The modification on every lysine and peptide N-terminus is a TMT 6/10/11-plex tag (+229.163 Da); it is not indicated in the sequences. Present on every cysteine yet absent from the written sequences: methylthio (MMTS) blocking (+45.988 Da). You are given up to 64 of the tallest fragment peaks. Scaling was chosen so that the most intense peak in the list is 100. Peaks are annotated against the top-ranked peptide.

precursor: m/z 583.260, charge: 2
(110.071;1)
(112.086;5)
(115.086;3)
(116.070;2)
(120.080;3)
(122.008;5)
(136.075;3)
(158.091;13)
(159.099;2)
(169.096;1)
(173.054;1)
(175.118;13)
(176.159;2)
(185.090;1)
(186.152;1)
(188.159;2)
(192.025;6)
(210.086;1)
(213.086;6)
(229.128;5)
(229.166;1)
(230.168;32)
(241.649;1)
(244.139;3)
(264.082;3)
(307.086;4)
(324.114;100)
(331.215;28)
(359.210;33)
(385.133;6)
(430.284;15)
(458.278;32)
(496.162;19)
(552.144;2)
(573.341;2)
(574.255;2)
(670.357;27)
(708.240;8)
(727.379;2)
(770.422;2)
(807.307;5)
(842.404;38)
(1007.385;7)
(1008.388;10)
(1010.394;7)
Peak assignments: 175.118 -> y1 +R | 324.114 -> y2 +C | 496.162 -> y4 +GD | 708.240 -> y6 +PD | 807.307 -> y7 +V | 359.210 -> b1 +E | 458.278 -> b2 +V | 670.357 -> b4 +PD | 727.379 -> b5 +G | 842.404 -> b6 +D | 158.091 -> y1-NH3 | 307.086 -> y2-NH3 | 331.215 -> a1 | 430.284 -> a2 | 574.255 -> parent-H2O^2 | 173.054 -> DG internal | 185.090 -> PD-CO internal | 213.086 -> PD internal | 385.133 -> PDGD internal | 112.086 -> imm(R-NH3) | 230.168 -> intact tag
Candidate peptides:
  EVPDGDCR, probability 99%
Chemical formula: C43[13C]4H77N12[15N]O17S2; Calculated mass: 1164.5106 Da; Cleavages seen: 6 of 7; Measured neutral mass: 1164.505 Da; Residues whose order the peaks leave open: P3-D4

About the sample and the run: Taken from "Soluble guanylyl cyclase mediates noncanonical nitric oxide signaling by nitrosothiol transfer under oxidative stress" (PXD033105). Species in the dataset: Mus musculus and Rattus norvegicus. Proteins were cut into peptides with trypsin. The instrument was Q Exactive HF.